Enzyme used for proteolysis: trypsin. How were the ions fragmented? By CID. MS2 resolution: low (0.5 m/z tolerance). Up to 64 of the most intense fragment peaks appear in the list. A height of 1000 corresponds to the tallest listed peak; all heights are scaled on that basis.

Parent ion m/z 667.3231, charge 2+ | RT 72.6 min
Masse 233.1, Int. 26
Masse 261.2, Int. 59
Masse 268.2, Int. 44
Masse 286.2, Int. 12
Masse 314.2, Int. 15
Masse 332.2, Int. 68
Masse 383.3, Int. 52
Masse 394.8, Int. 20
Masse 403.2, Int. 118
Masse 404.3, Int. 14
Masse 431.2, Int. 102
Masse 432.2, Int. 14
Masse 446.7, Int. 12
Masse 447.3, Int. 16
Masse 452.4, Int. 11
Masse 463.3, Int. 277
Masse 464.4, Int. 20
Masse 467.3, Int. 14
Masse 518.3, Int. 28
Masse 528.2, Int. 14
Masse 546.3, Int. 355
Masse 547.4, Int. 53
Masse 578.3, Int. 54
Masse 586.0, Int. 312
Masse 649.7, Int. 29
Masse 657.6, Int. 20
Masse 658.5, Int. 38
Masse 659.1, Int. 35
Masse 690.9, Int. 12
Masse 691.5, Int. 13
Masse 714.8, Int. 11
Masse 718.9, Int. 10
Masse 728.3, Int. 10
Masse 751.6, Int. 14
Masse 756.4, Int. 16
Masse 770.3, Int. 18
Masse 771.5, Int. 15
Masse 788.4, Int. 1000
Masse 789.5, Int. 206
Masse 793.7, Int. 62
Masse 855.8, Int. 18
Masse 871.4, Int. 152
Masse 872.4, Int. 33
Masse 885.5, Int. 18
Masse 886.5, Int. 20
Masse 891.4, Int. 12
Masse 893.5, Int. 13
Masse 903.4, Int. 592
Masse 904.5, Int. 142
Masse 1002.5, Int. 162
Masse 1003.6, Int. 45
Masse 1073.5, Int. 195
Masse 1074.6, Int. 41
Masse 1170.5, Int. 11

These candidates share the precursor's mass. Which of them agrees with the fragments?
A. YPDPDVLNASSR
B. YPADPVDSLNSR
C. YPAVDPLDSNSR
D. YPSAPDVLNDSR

(C)
Ion matches (b and y): 5 for A, 8 for B, 17 for C and 4 for D.

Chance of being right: 0.99
Labelled peaks:
y4+	463.3
y5+	578.3
y7+	788.4
y7++	394.8
y8+	903.4
y9+	1002.5
y10+	1073.5
y11++	586.0
b2+	261.2
b3+	332.2
b4+	431.2
b5+	546.3
b7+	756.4
b8+	871.4
a2+	233.1
a4+	403.2
a5+	518.3
p-H2O++	658.5
b4+ iso1	432.2
y4+ iso1	464.4
b5+ iso1	547.4
y7+ iso1	789.5
b8+ iso1	872.4
y8+ iso1	904.5
y9+ iso1	1003.6
y10+ iso1	1074.6